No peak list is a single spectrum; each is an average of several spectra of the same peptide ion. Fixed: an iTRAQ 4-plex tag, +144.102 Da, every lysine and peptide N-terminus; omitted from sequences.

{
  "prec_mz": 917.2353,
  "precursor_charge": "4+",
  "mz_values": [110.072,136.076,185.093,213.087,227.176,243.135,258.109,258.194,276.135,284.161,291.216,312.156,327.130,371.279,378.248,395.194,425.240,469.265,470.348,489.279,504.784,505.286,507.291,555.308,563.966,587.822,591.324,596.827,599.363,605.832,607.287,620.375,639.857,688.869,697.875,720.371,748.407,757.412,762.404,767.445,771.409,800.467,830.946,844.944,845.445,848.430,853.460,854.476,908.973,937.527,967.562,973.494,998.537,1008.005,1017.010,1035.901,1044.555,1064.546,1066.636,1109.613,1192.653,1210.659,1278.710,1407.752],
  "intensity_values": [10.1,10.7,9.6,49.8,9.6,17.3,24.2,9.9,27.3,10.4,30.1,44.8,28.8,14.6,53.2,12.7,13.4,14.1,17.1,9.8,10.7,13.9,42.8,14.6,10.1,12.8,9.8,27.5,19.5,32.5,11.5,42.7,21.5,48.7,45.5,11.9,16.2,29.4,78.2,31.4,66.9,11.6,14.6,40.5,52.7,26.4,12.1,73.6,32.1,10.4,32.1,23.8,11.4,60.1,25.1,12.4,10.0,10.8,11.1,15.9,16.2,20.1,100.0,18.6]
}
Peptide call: LIVSENHATTPSFFQESLLEPDVLSFLESK
P(correct): 99%
Modifications: only the fixed ones; Elemental formula: C162[13C]6H261N37[15N]2O52; Share of listed intensity explained: 84%; Bonds covered: 24 of 29; Protein's organism: Plasmodium falciparum
Identified fragments: 291.216: y1 | 378.248: y2 | 507.291: y3 | 620.375: y4 | 767.445: y5 | 854.476: y6 | 967.562: y7 | 1066.636: y8 | 1278.710: y10 | 639.857: y10²⁺ | 1407.752: y11 | 258.194: b1 | 371.279: b2 | 470.348: b3 | 800.467: b6 | 937.527: b7 | 469.265: b7²⁺ | 504.784: b8²⁺ | 1109.613: b9 | 555.308: b9²⁺ | 1210.659: b10 | 605.832: b10²⁺ | 697.875: b12²⁺ | 771.409: b13²⁺ | 844.944: b14²⁺ | 908.973: b15²⁺ | 973.494: b16²⁺ | 1017.010: b17²⁺ | 489.279: y3-H2O | 1192.653: b10-H2O | 596.827: b10-H2O²⁺ | 688.869: b12-H2O²⁺ | 762.404: b13-H2O²⁺ | 1008.005: b17-H2O²⁺ | 1064.546: b18-H2O²⁺ | 185.093: int(PS) | 213.087: int(PD) | 227.176: int(LL) | 243.135: int(LE) | 258.109: int(QE) | 276.135: int(FQ) | 312.156: int(PDV) | 425.240: int(PDVL) | 607.287: int(PSFFQ) | 110.072: imm. H | 845.445: b14²⁺ M+1

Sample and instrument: The origin of the sample is Plasmodium falciparum. Peptide fragmentation: HCD.